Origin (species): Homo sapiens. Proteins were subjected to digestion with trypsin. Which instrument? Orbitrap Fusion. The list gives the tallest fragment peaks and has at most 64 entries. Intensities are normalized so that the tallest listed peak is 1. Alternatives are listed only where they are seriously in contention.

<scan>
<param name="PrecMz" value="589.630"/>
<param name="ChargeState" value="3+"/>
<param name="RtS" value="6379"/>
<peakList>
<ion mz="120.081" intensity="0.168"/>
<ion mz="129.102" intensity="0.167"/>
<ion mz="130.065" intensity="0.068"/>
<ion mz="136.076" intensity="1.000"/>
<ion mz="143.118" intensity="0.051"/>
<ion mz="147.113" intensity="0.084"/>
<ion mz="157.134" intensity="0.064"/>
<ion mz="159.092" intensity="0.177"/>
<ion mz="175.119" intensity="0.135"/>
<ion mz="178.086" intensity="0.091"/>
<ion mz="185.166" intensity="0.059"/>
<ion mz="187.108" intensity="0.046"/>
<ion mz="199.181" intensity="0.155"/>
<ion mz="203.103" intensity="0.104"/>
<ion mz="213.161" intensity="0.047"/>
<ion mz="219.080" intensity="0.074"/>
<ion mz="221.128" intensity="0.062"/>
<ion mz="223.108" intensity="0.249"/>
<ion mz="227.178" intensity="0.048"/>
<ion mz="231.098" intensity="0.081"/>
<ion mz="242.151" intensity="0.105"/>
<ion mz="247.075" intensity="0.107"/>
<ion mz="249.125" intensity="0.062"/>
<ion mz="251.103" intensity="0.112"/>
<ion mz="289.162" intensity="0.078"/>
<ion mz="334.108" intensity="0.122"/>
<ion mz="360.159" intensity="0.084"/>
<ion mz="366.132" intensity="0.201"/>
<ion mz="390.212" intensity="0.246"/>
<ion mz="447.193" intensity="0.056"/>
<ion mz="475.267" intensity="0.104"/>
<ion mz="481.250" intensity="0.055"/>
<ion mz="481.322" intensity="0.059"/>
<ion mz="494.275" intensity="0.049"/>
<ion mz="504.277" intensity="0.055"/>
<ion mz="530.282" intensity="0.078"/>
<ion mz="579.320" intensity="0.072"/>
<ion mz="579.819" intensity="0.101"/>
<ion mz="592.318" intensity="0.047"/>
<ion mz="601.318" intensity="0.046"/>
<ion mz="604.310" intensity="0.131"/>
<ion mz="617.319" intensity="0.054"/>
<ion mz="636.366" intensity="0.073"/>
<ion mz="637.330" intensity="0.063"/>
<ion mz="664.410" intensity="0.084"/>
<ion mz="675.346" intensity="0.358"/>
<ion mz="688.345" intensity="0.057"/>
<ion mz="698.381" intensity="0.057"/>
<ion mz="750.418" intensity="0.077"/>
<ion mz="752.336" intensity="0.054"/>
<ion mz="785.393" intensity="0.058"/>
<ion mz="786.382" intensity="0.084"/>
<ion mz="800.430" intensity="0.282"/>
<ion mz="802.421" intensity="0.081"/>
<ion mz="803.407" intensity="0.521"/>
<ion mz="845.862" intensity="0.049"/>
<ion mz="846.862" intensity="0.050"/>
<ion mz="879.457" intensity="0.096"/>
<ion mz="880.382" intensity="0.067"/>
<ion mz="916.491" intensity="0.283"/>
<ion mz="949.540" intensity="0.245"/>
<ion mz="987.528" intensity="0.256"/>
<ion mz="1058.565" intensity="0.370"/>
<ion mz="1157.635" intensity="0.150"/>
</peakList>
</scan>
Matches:
  YSDMIVAAIQAEK[Carboxymethyl]NR	75%
Fragment ions: {"136.08": "imm(Y)", "175.12": "y1", "185.17": "internal IV-CO", "213.16": "internal IV", "219.08": "internal DM-CO", "223.11": "a2", "242.15": "internal IQ", "247.08": "internal DM", "251.10": "b2", "289.16": "y2", "334.11": "internal SDM", "360.16": "internal DMI", "366.13": "b3", "447.19": "internal SDMI", "475.27": "y3", "579.32": "y10^2", "579.82": "y10^2 M+1", "604.31": "y4", "675.35": "y5", "785.39": "y6-H2O", "786.38": "y6-NH3", "802.42": "y14^2", "803.41": "y6", "916.49": "y7", "987.53": "y8", "1058.57": "y9", "1157.64": "y10"}